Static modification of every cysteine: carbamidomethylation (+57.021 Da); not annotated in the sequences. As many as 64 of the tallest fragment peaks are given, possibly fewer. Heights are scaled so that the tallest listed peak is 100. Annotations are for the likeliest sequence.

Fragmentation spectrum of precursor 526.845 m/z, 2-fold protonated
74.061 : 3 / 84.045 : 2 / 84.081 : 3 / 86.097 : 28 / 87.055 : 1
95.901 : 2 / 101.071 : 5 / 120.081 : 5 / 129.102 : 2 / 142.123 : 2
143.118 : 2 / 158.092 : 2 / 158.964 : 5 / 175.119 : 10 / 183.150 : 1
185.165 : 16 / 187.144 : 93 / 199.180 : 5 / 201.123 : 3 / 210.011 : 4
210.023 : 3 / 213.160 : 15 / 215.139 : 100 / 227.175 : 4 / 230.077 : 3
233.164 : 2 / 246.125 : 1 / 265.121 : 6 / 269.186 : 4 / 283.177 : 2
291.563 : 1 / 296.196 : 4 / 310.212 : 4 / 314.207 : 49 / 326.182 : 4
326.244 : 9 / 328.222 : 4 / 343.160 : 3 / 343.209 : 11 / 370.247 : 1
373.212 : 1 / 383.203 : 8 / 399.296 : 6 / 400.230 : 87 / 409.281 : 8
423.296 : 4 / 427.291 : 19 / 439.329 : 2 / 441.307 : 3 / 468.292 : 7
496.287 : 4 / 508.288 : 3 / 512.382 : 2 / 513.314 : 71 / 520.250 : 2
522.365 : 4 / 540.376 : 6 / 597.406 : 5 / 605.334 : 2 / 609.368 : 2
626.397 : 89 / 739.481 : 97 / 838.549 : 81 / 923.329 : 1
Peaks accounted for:
175.119,y1 +R
343.209,y3 +PA
400.230,y4 +G
513.314,y5 +L
626.397,y6 +L
739.481,y7 +I
370.247,y7^2+
838.549,y8 +V
215.139,b2 +TL
314.207,b3 +V
427.291,b4 +I
540.376,b5 +L
158.092,y1-NH3
326.182,y3-NH3
383.203,y4-NH3
496.287,y5-NH3
609.368,y6-NH3
296.196,b3-H2O
409.281,b4-H2O
522.365,b5-H2O
74.061,a1
187.144,a2
399.296,a4
512.382,a5
185.165,LV-CO internal
199.180,IL-CO internal
213.160,LV internal
227.175,IL internal
326.244,LVI internal
439.329,LVIL internal
86.097,Imm-L/I
Putative IDs:
1. TLVILLGPAR - 99%
Modifications: none
Chemical formula: C49H89N13O12
Calculated monoisotopic mass: 1051.6754 Da
Intensity explained: 90%
Bonds covered: 7 of 9
Protein: 1,4-dihydroxy-2-naphthoate octaprenyltransferase (menA, A0A2K5ARV9)
Taxon: Candidatus Nitrosocaldus
Observed mass: 1051.675 Da
Stretches of unproven order: T1-L2, P8-A9

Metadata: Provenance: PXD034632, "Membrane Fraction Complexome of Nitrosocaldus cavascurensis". The sample was obtained from Candidatus Nitrosocaldus cavascurensis. The study investigates the subunit composition of the archaeal ammonia monooxygenase (AMO) complex using blue-native PAGE complexome profiling of membrane protein complexes. This dataset covers the thermophilic ammonia-oxidizing archaeon Nitrosocaldus cavascurensis, grown as a bioreactor batch culture; selected gel bands from one membrane preparation were analysed by mass spectrometry. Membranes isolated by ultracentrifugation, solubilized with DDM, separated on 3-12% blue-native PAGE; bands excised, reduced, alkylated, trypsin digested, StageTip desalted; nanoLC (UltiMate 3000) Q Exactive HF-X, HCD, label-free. The proteins underwent trypsin digestion. Processing: isotope clusters collapsed and converted to charge 1; other peaks left as measured.